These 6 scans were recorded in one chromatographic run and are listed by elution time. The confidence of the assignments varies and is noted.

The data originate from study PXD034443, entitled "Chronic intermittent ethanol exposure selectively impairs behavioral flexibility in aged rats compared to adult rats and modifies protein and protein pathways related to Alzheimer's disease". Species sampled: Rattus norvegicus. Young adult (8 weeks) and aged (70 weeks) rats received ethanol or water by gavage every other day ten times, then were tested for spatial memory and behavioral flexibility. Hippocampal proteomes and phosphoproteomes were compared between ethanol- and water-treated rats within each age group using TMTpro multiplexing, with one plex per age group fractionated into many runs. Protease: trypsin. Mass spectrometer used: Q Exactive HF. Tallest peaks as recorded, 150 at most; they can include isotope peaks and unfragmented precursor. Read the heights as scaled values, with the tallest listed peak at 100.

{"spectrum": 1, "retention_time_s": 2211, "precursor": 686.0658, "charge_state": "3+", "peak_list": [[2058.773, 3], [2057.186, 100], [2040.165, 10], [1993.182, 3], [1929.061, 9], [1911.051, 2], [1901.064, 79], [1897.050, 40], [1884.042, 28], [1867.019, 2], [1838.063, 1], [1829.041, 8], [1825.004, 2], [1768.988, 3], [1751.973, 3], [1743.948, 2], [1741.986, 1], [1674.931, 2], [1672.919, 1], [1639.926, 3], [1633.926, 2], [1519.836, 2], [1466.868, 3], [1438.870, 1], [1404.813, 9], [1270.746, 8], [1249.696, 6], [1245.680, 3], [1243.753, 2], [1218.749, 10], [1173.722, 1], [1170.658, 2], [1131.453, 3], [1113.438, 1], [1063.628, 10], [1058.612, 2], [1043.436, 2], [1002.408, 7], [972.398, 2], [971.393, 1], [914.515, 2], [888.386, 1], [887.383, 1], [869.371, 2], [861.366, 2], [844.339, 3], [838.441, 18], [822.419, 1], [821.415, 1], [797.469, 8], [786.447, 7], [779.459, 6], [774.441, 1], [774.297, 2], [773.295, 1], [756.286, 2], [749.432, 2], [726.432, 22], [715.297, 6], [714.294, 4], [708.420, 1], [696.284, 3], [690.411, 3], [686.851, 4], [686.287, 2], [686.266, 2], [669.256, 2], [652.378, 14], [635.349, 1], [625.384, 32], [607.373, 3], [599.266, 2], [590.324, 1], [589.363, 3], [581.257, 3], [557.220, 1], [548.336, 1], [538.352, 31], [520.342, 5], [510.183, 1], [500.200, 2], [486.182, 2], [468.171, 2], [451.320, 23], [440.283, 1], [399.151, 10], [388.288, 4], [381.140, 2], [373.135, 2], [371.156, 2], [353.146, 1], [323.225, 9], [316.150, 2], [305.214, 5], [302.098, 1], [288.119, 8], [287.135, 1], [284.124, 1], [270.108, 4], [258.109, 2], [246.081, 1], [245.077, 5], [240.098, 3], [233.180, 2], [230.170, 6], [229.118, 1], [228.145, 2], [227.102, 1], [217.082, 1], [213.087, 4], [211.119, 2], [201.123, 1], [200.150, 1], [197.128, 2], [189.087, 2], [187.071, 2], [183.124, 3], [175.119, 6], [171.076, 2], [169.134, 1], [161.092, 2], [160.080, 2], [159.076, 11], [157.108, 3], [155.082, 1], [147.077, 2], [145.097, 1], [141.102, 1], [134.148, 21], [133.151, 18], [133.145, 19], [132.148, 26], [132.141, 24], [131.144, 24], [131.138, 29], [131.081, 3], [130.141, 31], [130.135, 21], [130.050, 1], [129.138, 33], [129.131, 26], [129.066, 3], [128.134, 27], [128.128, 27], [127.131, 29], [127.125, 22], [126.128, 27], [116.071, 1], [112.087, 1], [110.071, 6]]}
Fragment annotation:
112.09,imm. R-NH3
126.13,reporter
127.13,reporter
127.13,reporter
128.13,reporter
128.13,reporter
129.13,reporter
129.14,reporter
130.14,reporter
130.14,reporter
131.14,reporter
131.14,reporter
132.14,reporter
132.15,reporter
133.15,reporter
133.15,reporter
134.15,reporter
157.11,y1-H2O
175.12,y1
200.15,a2
211.12,b2-NH3
228.15,b2
305.21,tag ion
590.32,y5
635.35,b6-NH3
652.38,b6
786.45,y7
821.42,b8-NH3
838.44,b8
1218.75,y8
1270.75,b9
1404.81,y10
1438.87,a11
1466.87,b11
1519.84,y11
1751.97,b14-NH3
1768.99,b14
1829.04,y14
Candidate sequences:
  RAPVIDADK[+304.2071]PVSSQLR, probability 0.90
Monoisotopic mass: 2055.1761 Da
Neutral mass: 2055.176 Da

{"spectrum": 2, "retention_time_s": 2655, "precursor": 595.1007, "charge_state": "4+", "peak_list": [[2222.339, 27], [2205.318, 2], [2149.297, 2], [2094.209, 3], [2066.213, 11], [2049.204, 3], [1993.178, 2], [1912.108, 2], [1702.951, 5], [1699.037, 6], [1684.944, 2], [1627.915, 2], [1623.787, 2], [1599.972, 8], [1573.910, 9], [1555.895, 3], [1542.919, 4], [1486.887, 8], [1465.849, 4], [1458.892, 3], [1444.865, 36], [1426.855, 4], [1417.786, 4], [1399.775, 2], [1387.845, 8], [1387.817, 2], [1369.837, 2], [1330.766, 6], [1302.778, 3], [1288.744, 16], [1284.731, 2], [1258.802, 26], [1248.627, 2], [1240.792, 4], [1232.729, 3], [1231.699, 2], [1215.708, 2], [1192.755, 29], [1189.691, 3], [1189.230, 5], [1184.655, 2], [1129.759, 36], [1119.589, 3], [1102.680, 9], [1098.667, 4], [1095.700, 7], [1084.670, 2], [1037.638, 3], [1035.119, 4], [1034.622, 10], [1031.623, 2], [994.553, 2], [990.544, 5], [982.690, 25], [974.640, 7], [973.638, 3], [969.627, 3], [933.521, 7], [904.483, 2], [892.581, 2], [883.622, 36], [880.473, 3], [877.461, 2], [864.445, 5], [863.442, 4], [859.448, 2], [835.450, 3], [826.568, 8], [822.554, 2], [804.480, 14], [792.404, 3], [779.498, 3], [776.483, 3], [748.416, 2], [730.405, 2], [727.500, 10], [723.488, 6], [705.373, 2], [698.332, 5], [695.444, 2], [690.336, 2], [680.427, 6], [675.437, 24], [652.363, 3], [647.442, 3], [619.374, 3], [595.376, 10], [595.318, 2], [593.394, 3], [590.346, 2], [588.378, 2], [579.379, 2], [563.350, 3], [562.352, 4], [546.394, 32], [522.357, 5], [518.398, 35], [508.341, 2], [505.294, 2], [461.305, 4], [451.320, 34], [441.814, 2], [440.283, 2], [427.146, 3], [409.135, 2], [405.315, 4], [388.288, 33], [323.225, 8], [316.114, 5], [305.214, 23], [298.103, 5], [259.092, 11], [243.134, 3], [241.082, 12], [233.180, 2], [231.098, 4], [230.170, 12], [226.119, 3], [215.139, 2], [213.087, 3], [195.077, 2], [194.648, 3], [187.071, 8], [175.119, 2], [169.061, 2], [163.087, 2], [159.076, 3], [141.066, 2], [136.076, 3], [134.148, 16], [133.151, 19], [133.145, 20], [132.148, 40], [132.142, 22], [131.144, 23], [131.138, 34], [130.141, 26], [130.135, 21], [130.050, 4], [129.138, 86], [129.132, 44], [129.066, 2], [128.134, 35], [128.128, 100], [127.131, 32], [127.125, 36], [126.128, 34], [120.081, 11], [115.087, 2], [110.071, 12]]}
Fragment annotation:
120.08,imm. F
126.13,reporter
127.13,reporter
127.13,reporter
128.13,reporter
128.13,reporter
129.13,reporter
129.14,reporter
130.14,reporter
130.14,reporter
131.14,reporter
131.14,reporter
132.14,reporter
132.15,reporter
133.15,reporter
133.15,reporter
134.15,reporter
159.08,internal-EG-CO
169.06,internal-EG-H2O
187.07,internal-EG
215.14,internal-LE-CO
231.10,internal-EE-CO
241.08,internal-EE-H2O
243.13,internal-LE
259.09,internal-EE
298.10,internal-EEG-H2O
305.21,tag ion
316.11,internal-EEG
405.32,a1
451.32,y1
518.40,a2
546.39,b2
647.44,a3
675.44,b3
776.48,a4
804.48,b4
883.62,y2
933.52,b5
982.69,y3
990.54,b6
1119.59,b7
1129.76,y4
1240.79,y5-H2O
1248.63,b8
1258.80,y5
1369.84,y6-H2O
1387.85,y6
1426.86,y7-H2O
1444.87,y7
1555.90,y8-H2O
1573.91,y8
1684.94,y9-H2O
1702.95,y9
Candidate sequences:
  [+304.2071]-KLEEEGEEFVK[+304.2071]K[+304.2071], probability 0.75
  K[+304.2071]LEEEGEEFVK[+304.2071]K[+304.2071], probability 0.20
Positional isomers that this scan does not fully resolve.
Neutral mass: 2376.374 Da

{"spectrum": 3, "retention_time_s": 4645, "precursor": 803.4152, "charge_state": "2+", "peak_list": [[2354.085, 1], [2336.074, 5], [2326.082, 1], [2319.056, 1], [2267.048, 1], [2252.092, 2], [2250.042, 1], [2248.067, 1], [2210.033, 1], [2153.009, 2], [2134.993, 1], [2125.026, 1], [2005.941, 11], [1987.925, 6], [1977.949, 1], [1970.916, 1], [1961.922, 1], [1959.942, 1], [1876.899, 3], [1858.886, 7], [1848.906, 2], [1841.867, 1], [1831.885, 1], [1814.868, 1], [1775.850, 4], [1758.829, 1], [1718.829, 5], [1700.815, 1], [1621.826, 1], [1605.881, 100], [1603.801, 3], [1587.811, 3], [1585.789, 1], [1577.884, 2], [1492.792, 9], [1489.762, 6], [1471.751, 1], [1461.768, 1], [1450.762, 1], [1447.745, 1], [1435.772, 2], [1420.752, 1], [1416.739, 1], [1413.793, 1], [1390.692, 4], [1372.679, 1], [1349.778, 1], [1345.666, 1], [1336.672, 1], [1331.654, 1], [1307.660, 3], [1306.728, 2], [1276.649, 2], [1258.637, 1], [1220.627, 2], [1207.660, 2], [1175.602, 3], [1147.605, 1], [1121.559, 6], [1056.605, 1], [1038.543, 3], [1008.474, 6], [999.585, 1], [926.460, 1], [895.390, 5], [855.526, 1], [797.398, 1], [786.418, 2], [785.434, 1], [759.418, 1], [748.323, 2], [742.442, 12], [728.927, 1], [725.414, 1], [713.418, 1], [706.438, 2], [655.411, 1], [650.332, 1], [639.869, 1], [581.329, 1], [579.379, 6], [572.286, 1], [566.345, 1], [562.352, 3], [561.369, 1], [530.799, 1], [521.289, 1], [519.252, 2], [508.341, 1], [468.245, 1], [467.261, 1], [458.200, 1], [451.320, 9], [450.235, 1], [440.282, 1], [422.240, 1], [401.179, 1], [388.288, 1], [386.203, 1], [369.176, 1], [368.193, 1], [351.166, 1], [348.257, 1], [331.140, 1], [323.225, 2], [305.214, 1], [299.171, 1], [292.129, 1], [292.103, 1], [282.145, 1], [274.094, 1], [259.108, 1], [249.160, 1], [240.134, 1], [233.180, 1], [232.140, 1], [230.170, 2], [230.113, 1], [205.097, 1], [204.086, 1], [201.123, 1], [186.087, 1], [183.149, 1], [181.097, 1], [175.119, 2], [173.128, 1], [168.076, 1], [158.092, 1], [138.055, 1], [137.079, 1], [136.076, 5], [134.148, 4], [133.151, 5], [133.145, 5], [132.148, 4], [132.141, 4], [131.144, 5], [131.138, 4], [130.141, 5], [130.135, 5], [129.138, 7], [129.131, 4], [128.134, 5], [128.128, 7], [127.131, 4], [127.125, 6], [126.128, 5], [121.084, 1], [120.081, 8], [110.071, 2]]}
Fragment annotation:
120.08,imm. F
121.08,imm. F M+1
126.13,reporter
127.13,reporter
127.13,reporter
128.13,reporter
128.13,reporter
129.13,reporter
129.14,reporter
130.14,reporter
130.14,reporter
131.14,reporter
131.14,reporter
132.14,reporter
132.15,reporter
133.15,reporter
133.15,reporter
134.15,reporter
158.09,a2
168.08,b2-H2O
175.12,y1
186.09,b2
232.14,y2
282.15,b3-NH3
299.17,b3
368.19,b4-H2O
369.18,b4-NH3
386.20,b4
467.26,b5-H2O
468.25,b5-NH3
519.25,y5
581.33,b6-NH3
748.32,y7
895.39,y8
1008.47,y9
1121.56,y10
1220.63,y11
1307.66,y12
1420.75,y13
Candidate sequences:
  QGLSVLLFNDGTEGR, probability 0.90
Monoisotopic mass: 1604.8158 Da
Organism: Rattus norvegicus
Neutral mass: 1604.816 Da

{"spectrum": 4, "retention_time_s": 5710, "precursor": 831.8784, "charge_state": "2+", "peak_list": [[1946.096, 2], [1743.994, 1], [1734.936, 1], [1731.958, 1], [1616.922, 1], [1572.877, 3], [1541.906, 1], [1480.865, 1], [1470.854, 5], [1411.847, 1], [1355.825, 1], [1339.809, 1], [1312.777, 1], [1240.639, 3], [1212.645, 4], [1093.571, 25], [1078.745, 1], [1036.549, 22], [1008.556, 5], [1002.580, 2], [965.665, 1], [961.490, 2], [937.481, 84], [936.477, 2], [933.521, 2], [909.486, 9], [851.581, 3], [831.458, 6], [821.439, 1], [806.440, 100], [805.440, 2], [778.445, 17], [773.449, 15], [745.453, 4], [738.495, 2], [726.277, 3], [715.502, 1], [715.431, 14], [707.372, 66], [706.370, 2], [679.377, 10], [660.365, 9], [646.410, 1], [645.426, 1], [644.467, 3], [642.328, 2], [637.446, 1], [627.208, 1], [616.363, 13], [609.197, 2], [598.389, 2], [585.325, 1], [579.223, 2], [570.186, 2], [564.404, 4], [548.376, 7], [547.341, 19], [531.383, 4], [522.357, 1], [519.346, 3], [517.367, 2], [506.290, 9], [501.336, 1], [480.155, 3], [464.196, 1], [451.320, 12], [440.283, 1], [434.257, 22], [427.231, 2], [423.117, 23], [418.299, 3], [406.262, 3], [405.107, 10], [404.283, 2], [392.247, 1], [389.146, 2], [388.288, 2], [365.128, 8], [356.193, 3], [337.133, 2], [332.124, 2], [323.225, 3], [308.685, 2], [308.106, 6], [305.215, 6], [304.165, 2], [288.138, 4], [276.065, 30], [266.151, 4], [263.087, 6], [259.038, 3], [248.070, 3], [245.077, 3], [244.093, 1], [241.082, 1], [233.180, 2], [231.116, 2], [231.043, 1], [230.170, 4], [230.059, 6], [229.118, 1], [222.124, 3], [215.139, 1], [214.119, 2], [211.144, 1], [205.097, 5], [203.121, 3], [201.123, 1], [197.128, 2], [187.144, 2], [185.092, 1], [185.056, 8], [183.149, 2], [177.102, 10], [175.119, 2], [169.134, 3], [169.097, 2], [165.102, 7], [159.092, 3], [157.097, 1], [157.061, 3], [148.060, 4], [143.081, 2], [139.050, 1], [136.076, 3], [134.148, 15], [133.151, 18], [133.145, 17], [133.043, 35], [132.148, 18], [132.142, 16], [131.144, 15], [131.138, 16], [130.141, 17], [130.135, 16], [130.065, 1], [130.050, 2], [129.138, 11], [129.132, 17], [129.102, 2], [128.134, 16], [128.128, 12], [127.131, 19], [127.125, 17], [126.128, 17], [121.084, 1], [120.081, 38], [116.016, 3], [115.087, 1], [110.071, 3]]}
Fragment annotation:
120.08,imm. F
121.08,imm. F M+1
126.13,reporter
127.13,reporter
127.13,reporter
128.13,reporter
128.13,reporter
129.10,internal-VG-CO
129.13,reporter
129.14,reporter
130.05,y1-H2O
130.14,reporter
130.14,reporter
131.14,reporter
131.14,reporter
132.14,reporter
132.15,reporter
133.04,imm. C(cam)
133.15,reporter
133.15,reporter
134.15,reporter
148.06,y1
157.10,internal-VG
177.10,internal-GF-CO
203.12,internal-VM-CO
205.10,internal-GF
231.12,internal-VM
245.08,y2-H2O
248.07,internal-C[+57.0215]D-CO
263.09,y2
276.07,internal-C[+57.0215]D
288.14,internal-MVG
304.17,internal-VGF
305.22,tag ion
308.11,internal-FC[+57.0215]
365.13,internal-GFC[+57.0215]
405.11,y3-H2O
406.26,a1
423.12,y3
434.26,b1
464.20,internal-VGFC[+57.0215]
480.16,internal-GFC[+57.0215]D
519.35,a2
547.34,b2
570.19,y4
609.20,y5-H2O
627.21,y5
679.38,a3
707.37,b3
726.28,y6
778.45,a4
806.44,b4
909.49,a5
937.48,b5
1008.56,a6
1036.55,b6
1093.57,b7
1212.65,a8
1240.64,b8
Candidate sequences:
  [+304.2071]-EIC[+57.0215]VMVGFC[+57.0215]DE, probability 0.99
Monoisotopic mass: 1661.7424 Da
Organism: Rattus norvegicus
Neutral mass: 1661.742 Da

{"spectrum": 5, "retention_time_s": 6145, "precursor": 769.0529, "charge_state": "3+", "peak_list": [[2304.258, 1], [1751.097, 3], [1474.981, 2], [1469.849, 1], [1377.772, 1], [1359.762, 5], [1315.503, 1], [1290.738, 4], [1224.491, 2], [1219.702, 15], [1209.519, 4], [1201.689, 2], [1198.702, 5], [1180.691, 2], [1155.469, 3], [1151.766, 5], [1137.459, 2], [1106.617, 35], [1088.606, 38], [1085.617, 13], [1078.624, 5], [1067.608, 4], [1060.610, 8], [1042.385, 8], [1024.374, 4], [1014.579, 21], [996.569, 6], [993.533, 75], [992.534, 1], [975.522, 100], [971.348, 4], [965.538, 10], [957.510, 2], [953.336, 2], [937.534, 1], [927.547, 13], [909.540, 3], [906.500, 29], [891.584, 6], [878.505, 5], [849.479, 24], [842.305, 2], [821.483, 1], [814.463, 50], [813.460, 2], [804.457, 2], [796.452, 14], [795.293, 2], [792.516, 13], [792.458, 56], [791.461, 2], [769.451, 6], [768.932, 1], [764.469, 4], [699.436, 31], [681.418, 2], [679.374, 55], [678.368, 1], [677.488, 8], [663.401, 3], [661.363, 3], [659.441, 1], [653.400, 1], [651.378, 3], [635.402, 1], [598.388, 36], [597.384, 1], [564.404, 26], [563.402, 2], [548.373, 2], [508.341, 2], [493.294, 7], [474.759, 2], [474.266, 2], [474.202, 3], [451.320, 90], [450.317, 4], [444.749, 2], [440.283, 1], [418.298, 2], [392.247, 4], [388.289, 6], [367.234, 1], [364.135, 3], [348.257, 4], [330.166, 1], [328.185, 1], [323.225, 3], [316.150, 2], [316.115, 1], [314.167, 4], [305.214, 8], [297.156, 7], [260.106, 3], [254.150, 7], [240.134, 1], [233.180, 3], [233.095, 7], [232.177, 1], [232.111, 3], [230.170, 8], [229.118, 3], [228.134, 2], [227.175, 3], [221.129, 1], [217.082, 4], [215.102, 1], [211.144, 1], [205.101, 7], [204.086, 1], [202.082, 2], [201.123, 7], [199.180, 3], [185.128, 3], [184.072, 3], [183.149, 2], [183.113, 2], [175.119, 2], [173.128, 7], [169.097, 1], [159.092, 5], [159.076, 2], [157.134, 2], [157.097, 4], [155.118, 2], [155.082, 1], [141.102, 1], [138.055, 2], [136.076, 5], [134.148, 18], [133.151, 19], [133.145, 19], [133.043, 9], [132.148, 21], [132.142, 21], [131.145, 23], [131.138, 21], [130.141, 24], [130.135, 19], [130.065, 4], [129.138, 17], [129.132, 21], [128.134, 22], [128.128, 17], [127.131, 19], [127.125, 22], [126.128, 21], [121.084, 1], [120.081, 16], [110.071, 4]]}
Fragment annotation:
120.08,imm. F
121.08,imm. F M+1
126.13,reporter
127.13,reporter
127.13,reporter
128.13,reporter
128.13,reporter
129.13,reporter
129.14,reporter
130.14,reporter
130.14,reporter
131.14,reporter
131.15,reporter
132.14,reporter
132.15,reporter
133.04,imm. C(cam)
133.15,reporter
133.15,reporter
134.15,reporter
205.10,a2
233.10,b2
305.21,tag ion
364.14,b3
451.32,y1
564.40,y2
677.49,y3
792.52,y4
842.31,b7
891.58,y5
953.34,b8-H2O
971.35,b8
1024.37,b9-H2O
1042.39,b9
1137.46,b10-H2O
1155.47,b10
1315.50,b11
Candidate sequences:
  TMMFSEDEALC[+57.0215]VVDLLK[+304.2071], probability 0.99
Monoisotopic mass: 2304.1376 Da
Organism: Rattus norvegicus
Neutral mass: 2304.137 Da

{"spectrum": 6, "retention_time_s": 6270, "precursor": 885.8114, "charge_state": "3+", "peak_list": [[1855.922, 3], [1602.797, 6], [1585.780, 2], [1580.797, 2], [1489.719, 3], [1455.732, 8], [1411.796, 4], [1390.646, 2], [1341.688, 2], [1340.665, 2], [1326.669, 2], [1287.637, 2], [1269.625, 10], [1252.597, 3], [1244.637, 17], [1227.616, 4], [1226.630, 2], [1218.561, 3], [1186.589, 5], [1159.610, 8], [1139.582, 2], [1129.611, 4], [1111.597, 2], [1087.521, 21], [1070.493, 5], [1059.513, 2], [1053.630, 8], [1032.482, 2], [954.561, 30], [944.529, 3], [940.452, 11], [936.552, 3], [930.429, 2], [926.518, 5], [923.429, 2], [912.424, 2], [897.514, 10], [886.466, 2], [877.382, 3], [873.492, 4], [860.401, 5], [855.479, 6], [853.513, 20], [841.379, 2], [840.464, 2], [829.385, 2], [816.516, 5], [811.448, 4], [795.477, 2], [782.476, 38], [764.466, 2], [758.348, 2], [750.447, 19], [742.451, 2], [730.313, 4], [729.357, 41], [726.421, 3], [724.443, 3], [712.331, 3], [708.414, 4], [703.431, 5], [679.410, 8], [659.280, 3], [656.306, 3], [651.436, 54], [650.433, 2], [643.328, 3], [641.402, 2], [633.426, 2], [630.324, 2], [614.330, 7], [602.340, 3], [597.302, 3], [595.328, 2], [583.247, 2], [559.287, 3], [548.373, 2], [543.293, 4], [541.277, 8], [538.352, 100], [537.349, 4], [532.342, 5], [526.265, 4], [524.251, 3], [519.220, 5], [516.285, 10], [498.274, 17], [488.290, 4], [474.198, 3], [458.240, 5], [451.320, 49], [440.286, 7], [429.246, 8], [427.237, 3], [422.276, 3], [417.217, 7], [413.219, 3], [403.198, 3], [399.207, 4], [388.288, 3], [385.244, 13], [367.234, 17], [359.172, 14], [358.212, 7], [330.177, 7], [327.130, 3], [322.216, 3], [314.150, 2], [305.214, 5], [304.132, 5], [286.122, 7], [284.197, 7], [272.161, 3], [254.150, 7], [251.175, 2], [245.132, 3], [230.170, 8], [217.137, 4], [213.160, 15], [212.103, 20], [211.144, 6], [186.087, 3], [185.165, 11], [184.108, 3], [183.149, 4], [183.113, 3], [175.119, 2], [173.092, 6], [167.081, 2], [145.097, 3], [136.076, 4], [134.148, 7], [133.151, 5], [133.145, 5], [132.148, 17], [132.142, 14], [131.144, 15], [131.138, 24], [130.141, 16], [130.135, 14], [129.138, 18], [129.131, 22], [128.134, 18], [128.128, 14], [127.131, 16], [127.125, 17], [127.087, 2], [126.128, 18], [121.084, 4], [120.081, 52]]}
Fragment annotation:
120.08,imm. F
121.08,imm. F M+1
126.13,reporter
127.13,reporter
127.13,reporter
128.13,reporter
128.13,reporter
129.13,reporter
129.14,reporter
130.14,reporter
130.14,reporter
131.14,reporter
131.14,reporter
132.14,reporter
132.15,reporter
133.15,reporter
133.15,reporter
134.15,reporter
145.10,internal-AT-CO
173.09,internal-AT
183.15,internal-PL-CO
184.11,internal-PN-CO
185.17,a2
186.09,internal-AN
211.14,internal-PL
212.10,internal-PN
213.16,b2
217.14,internal-ML-CO
245.13,internal-ML
254.15,internal-VAT-H2O
272.16,internal-VAT
284.20,b3
286.12,internal-ATM-H2O
304.13,internal-ATM
305.21,tag ion
327.13,internal-DPN
358.21,internal-PLF
359.17,internal-PNF
367.23,b4-H2O
385.24,b4
403.20,internal-VATM
417.22,internal-TAML
429.25,internal-PLFA
451.32,y1
458.24,internal-PNFV
474.20,internal-DPNF
488.29,a5
498.27,b5-H2O
516.29,b5
538.35,y2
543.29,internal-PLFAN
559.29,internal-PNFVT
595.33,b6-H2O
614.33,internal-PLFANA
630.32,internal-PNFVTA
633.43,y3-H2O
651.44,y3
708.41,b7-H2O
726.42,b7
764.47,y4-H2O
782.48,y4
853.51,y5
855.48,b8-H2O
873.49,b8
926.52,b9-H2O
936.55,y6-H2O
944.53,b9
954.56,y6
1053.63,y7
1111.60,b11-H2O
1129.61,b11
1226.63,b12-H2O
1227.62,b12-NH3
1244.64,b12
1341.69,b13
1411.80,y10
1455.73,b14
1585.78,b15-NH3
1602.80,b15
Candidate sequences:
  LVATMPLFANADPNFVTAMLSK[+304.2071], probability 0.99
Monoisotopic mass: 2654.4137 Da
Organism: Rattus norvegicus
Neutral mass: 2654.412 Da